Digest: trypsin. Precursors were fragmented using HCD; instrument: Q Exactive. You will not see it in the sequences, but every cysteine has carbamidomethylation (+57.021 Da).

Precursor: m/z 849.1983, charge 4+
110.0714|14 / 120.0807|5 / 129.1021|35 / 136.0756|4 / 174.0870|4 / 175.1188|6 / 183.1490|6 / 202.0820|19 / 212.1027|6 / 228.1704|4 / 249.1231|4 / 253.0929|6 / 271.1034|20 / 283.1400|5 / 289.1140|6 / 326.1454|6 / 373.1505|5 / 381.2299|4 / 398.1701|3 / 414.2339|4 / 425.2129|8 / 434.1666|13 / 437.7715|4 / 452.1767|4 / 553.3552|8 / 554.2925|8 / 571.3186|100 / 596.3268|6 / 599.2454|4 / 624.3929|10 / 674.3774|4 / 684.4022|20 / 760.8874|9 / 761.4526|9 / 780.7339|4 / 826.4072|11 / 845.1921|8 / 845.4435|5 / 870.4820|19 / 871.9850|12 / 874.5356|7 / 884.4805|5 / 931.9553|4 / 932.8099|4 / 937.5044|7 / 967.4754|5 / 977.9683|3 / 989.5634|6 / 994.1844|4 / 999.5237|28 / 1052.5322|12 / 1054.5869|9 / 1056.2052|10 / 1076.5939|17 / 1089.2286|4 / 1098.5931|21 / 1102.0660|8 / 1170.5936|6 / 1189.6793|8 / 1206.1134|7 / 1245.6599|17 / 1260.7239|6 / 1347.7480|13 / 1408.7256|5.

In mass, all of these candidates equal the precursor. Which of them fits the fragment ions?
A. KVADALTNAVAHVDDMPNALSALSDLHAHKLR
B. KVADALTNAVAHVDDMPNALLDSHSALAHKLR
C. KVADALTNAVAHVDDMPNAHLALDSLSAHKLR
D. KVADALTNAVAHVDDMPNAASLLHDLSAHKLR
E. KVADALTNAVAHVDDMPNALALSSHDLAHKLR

Candidate A: KVADALTNAVAHVDDMPNALSALSDLHAHKLR. Compare the matched b and y ions: 33 for A, 25 for B, 23 for C, 25 for D and 27 for E.

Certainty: 0.99
Assignments: Imm-H = 110.0714 | y1 = 175.1188 | b2 = 228.1704 | PNA internal = 283.1400 | y6^2 = 381.2299 | b4 = 414.2339 | y7^2 = 437.7715 | y4 = 553.3552 | PNALSA internal = 554.2925 | b12^2 = 596.3268 | y5 = 624.3929 | y12^2 = 674.3774 | b15^2 = 760.8874 | y6 = 761.4526 | y21^3 = 780.7339 | b16^2 = 826.4072 | y16^2 = 871.9850 | y7 = 874.5356 | b9 = 884.4805 | b18^2 = 931.9553 | y26^3 = 932.8099 | y17^2 = 937.5044 | b19^2 = 967.4754 | y8 = 989.5634 | y28^3 = 994.1844 | y19^2 = 1052.5322 | b11 = 1054.5869 | y30^3 = 1056.2052 | y9 = 1076.5939 | y31^3 = 1089.2286 | y20^2 = 1102.0660 | y21^2 = 1170.5936 | y10 = 1189.6793 | y22^2 = 1206.1134 | y11 = 1260.7239 | y12 = 1347.7480